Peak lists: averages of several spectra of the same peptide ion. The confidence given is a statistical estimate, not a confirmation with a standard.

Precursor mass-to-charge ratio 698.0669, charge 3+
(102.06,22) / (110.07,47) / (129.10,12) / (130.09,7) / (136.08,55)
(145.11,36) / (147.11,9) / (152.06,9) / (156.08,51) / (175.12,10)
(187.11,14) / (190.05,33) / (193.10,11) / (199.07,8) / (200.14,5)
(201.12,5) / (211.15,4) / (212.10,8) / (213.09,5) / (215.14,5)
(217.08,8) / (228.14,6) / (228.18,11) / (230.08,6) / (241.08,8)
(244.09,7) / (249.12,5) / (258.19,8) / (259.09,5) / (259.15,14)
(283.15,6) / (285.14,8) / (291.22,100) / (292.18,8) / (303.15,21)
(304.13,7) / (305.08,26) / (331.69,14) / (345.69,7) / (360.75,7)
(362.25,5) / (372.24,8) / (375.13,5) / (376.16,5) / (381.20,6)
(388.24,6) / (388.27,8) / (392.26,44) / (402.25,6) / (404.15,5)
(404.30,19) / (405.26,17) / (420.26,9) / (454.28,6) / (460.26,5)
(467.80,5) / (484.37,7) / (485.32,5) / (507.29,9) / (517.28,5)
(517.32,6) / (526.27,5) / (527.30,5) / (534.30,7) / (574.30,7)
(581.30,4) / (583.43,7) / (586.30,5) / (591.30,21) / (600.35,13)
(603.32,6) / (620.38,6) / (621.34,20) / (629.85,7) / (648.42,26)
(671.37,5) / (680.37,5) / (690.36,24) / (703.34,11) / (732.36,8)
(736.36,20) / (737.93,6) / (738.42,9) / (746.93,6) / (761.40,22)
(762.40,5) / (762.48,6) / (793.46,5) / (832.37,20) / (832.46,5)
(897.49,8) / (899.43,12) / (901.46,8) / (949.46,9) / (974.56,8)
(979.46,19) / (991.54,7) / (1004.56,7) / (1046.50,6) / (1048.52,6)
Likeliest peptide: (itraq4)-NILDQK(itraq4)EETLIDTK(itraq4)
Assignment confidence: high
PTMs: an iTRAQ 4-plex tag on the N-terminus, an iTRAQ 4-plex tag on K6 and an iTRAQ 4-plex tag on K14 | Formula: C83[13C]9H158N21[15N]3O30 | Share of listed intensity explained: 26%
Fragment annotation: 291.22: y1; 392.26: y2; 507.29: y3; 620.38: y4; 746.93: y10++; 259.15: b1; 372.24: b2; 485.32: b3; 600.35: b4; 629.85: b8++; 680.37: b9++; 793.46: b11++; 737.93: y10-H2O++; 621.34: b8-NH3++; 671.37: b9-H2O++; 102.06: immonium E; 145.11: cleaved tag; 738.42: y10-H2O++ 13C

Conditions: The sample originates from Plasmodium falciparum. Precursor fragmentation: HCD.